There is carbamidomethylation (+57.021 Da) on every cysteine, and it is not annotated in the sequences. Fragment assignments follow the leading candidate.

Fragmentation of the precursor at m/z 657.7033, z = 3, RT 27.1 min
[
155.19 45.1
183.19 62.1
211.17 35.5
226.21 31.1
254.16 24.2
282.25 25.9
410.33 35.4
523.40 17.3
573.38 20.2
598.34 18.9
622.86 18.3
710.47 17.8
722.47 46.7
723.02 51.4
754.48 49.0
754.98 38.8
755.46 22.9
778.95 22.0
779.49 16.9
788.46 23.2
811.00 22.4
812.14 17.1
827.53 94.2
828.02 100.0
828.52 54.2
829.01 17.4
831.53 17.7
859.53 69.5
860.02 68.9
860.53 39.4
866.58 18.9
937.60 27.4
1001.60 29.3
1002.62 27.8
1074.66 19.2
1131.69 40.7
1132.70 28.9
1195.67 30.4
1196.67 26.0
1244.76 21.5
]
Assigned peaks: {"y7": 831.53, "y9 +AV": 1001.60, "y11 +GH": 1195.67, "y11^2+": 598.34, "y14^2+ +AQL": 754.48, "y16^2+ +PL": 859.53, "y16^3+": 573.38, "b2 +GP": 155.19, "b3 +V": 254.16, "a3": 226.21, "y15^2+ or b16^2+": 811.00, "y11 isotope": 1196.67}
Sequences that fit:
1. GPVPLAQLGHAVQRPVGM[Oxidation]K 0.90
PTMs: oxidation on M18
Monoisotopic mass: 1970.0884 Da
Bonds covered: 6 of 18
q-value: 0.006
Protein: Nucleoplasmin-like domain-containing protein (CHLRE_12g551050v5, A0A2K3D658)
Position in protein: 329-347
Species: Chlamydomonas reinhardtii
Precursor neutral mass: 1970.088 Da
Residues whose order the peaks leave open: G1-P2, P4-L5, A6-L8, G9-H10, A11-V12, Q13-K19

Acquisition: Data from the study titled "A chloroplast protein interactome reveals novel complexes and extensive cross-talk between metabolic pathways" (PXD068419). The sample analysed here came from Chlamydomonas reinhardtii. Conditions of this sample: material: cells; genotype: expressing Venus-3xFLAG-tagged chloroplast protein; treatment: anti-FLAG affinity purification; medium: TP medium, air bubbling, 150 umol photons m-2 s-1 light; extract: FLAG pull-down eluate, in-gel tryptic digest. Digestion of the proteins employed trypsin. The mass spectrometer was Orbitrap Fusion Lumos. Expect fragment mass errors of up to 0.5 m/z.